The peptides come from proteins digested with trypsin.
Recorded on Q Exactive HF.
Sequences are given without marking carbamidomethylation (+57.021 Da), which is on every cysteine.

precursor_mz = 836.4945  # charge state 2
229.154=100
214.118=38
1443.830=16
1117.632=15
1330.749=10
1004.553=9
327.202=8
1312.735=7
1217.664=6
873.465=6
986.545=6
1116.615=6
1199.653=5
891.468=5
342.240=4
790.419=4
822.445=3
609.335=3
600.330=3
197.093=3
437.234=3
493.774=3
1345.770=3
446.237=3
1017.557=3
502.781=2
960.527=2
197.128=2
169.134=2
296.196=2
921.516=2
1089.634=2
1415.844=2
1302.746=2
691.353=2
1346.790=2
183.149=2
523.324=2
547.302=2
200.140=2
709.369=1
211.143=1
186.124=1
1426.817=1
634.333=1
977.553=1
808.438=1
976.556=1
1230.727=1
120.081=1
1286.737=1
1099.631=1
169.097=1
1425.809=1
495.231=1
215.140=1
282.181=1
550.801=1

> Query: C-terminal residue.
L/I, that is, leucine or isoleucine.

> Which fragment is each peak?
229.154 y2 | 342.240 y3 | 214.118 b2 | 327.202 b3 | 523.324 b5 | 960.527 b10 | 1017.557 b11 | 1116.615 b12 | 1217.664 b13 | 609.335 b13++ | 1330.749 b14 | 1443.830 b15 | 211.143 y2-H2O | 1230.727 y13-H2O | 197.093 b2-NH3 | 1199.653 b13-H2O | 600.330 b13-H2O++ | 1312.735 b14-H2O | 1425.809 b15-H2O | 1426.817 b15-NH3 | 186.124 a2 | 1302.746 a14 | 1415.844 a15 | 169.134 int(PV-CO) | 197.128 int(PV) | 215.140 int(TI) | 296.196 int(PVV) | 547.302 int(PVVGGH)

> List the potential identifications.
1) VNIPVVGGHSGVTIIPL, 0.99